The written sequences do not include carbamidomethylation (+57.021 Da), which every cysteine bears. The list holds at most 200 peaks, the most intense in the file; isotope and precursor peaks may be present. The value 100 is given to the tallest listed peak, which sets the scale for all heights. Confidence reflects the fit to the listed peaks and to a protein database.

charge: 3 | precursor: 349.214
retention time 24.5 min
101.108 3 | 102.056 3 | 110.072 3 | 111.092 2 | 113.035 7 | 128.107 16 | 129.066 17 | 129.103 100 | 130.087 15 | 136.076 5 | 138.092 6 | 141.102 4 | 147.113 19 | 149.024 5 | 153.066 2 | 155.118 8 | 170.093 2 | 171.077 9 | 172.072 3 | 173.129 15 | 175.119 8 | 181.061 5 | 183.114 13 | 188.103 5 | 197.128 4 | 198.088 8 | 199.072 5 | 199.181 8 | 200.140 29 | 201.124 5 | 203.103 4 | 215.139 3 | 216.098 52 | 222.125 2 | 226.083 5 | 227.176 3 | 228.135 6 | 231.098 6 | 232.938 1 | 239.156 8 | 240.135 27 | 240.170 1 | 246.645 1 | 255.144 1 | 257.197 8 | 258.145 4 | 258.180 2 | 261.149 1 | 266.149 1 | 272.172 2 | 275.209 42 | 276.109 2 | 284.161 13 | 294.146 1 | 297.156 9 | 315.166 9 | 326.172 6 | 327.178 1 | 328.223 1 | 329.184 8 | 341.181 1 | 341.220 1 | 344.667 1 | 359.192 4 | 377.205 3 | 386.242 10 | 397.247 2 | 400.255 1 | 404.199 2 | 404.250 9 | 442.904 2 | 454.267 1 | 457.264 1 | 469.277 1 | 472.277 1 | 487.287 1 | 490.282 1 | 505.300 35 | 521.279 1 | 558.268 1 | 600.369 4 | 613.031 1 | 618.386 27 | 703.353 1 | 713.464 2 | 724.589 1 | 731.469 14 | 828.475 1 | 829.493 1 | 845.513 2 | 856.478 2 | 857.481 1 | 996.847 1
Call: VTNLLTEKK
Confidence: very high
Alternatives: none found
Elemental formula: C46H84N12O15; Matched intensity: 52%; Cleavages seen: 7 of 8; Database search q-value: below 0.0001; Neutral mass: 1044.620 Da
Annotated peaks:
y1 +K: 147.113
y2 +K: 275.209
y3 +E: 404.250
y4 +T: 505.300
y5 +L: 618.386
y6 +L: 731.469
y7 +N: 845.513
b2 +VT: 201.124
b3 +N: 315.166
y1-H2O: 129.103
y1-NH3: 130.087
y2-H2O: 257.197
y2-NH3: 258.180
y3-H2O: 386.242
y4-H2O: 487.287
y5-H2O: 600.369
y6-H2O: 713.464
b2-H2O: 183.114
b3-H2O: 297.156
a2: 173.129
LLT internal: 328.223
TNL internal: 329.184
TEK-H2O internal: 341.181
NLL internal: 341.220
TEK internal: 359.192
LLTE internal: 457.264
LTEK internal: 472.277
imm(K): 101.108
imm(E): 102.056

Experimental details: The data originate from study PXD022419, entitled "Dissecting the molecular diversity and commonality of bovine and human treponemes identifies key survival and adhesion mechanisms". The sample: material: cell pellet. Digestion was done with trypsin. Acquisition was done on Q Exactive.